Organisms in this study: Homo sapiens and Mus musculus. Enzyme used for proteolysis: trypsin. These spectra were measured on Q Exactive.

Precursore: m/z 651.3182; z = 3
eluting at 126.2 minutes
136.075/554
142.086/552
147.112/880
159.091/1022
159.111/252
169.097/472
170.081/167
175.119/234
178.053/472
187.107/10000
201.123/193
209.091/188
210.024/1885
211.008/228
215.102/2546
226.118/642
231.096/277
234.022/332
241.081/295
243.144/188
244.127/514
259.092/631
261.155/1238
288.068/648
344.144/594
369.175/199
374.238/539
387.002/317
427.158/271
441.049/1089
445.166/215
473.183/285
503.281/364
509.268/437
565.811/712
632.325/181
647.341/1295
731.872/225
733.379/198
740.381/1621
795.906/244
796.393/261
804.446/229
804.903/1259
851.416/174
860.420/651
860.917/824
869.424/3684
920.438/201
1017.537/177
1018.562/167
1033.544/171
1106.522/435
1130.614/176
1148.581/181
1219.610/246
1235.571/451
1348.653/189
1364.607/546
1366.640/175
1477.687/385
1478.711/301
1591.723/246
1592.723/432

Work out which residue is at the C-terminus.
Residue: lysine (K).

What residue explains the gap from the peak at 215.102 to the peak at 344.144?
A gap of 129.042 fits glutamate (E), residue mass 129.043.

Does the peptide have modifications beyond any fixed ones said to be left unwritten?
No reportable modification.

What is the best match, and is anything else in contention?
DVEEWYIRQTEELNK - 99%

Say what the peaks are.
136.075 [immonium Y], 147.112 [y1], 159.091 [immonium W], 187.107 [a2], 215.102 [b2], 231.096 [internal TE], 241.081 [internal EE-H2O], 243.144 [y2-H2O], 244.127 [y2-NH3], 259.092 [internal EE], 261.155 [y2], 344.144 [b3], 374.238 [y3], 473.183 [b4], 503.281 [y4], 509.268 [y8^2], 565.811 [y9^2], 632.325 [y5], 647.341 [y10^2], 731.872 [y11-NH3^2], 740.381 [y11^2], 796.393 [y12-NH3^2], 804.903 [y12^2], 860.420 [y13-H2O^2], 860.917 [y13-NH3^2], 869.424 [y13^2], 1017.537 [y8], 1130.614 [y9]

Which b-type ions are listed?
b2, b3 and b4.

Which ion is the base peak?
m/z 187.107, ion a2, the first 2 residues (DV), charge 1+, minus CO.

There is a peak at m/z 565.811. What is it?
The ion at m/z 565.811 is y9^2, corresponding to the last 9 residues (IRQTEELNK), charge 2+.